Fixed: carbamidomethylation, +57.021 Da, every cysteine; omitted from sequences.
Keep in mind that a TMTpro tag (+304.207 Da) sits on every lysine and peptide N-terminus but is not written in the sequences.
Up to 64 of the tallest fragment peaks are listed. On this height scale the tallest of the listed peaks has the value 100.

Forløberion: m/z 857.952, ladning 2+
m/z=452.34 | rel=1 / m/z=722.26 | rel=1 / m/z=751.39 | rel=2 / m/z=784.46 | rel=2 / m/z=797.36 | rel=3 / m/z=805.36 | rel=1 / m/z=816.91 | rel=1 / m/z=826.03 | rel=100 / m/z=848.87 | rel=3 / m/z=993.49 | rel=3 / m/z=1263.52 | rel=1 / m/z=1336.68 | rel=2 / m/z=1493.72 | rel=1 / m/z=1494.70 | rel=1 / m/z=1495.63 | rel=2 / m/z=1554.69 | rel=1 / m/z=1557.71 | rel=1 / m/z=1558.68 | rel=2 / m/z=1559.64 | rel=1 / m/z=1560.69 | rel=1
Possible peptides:
  FGLELELTEGM[Oxidation]R (0.80)
Precursor neutral mass: 1713.889 Da
Annotation: 751.39 -> b4, 993.49 -> b6 +LE, 1336.68 -> b9 +LTE, 848.87 -> p-H2O++

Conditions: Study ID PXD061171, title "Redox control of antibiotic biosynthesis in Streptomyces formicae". Sample from Streptomyces formicae. The sample: material: whole-cell biomass; medium: SFM agar; time: 5 days growth. Enzyme used for proteolysis: trypsin. Setup: Orbitrap Eclipse, CID. MS2 resolution: low (0.5 m/z tolerance).